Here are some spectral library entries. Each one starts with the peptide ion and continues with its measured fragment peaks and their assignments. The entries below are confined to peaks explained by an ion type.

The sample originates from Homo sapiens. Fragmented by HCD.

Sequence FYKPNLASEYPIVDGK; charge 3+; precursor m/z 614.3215
102.06=137 <Imm-E>
120.08=501 <Imm-F>
129.10=404 <y1-H2O>
130.09=61 <y1-NH3>
136.08=999 <Imm-Y>
147.11=125 <y1>
183.15=235 <int(PI-CO)>
185.17=76 <int(IV-CO)>
189.09=67 <int(SE-CO)>
204.13=347 <y2>
211.14=265 <int(PI)>
212.10=126 <int(PN)>
213.16=30 <int(IV)>
217.08=112 <int(SE)>
283.14=189 <a2>
310.21=77 <int(PIV)>
311.14=36 <b2>
314.69=161 <y6 2+>
319.16=269 <y3>
325.19=121 <int(PNL)>
374.21=32 <int(YPI)>
396.22=109 <y7 2+>
400.22=67 <y4-H2O>
418.23=288 <y4>
425.24=208 <int(PIVD)>
531.31=97 <y5>
610.35=37 <y6-H2O>
628.37=643 <y6>
650.33=80 <b5>
763.41=138 <b6>
791.43=141 <y7>
834.45=31 <b7>
903.46=77 <b8-H2O>
921.48=34 <b8>
1007.51=112 <y9>
1050.52=73 <b9>
Probability correct: 99%

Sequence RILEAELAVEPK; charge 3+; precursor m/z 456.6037
129.10=76 <y1-H2O>
130.09=23 <y1-NH3>
143.12=53 <int(AV-CO)>
147.11=59 <y1>
157.13=40 <int(LA-CO)>
171.11=47 <int(AV)>
173.09=18 <int(EA-CO)>
185.13=50 <int(LA)>
201.09=67 <int(EA)>
226.16=93 <y2-H2O>
229.12=28 <int(VE)>
244.17=740 <y2>
270.19=46 <b2>
272.16=27 <y5 2+>
284.20=18 <int(LAV)>
300.16=19 <int(AVE)>
328.70=28 <y6 2+>
355.20=270 <y3-H2O>
355.28=32 <a3>
373.21=91 <y3>
383.28=138 <b3>
413.24=18 <b7 2+>
472.28=258 <y4>
484.33=57 <a4>
495.29=26 <b4-NH3>
512.32=470 <b4>
543.32=551 <y5>
555.36=99 <a5>
565.35=31 <b5-H2O>
583.36=492 <b5>
656.40=280 <y6>
684.41=206 <a6>
694.39=44 <b6-H2O>
712.40=999 <b6>
767.43=49 <y7-H2O>
785.44=58 <y7>
797.49=33 <a7>
825.49=150 <b7>
868.53=18 <a8>
896.52=28 <b8>
Probability correct: 99%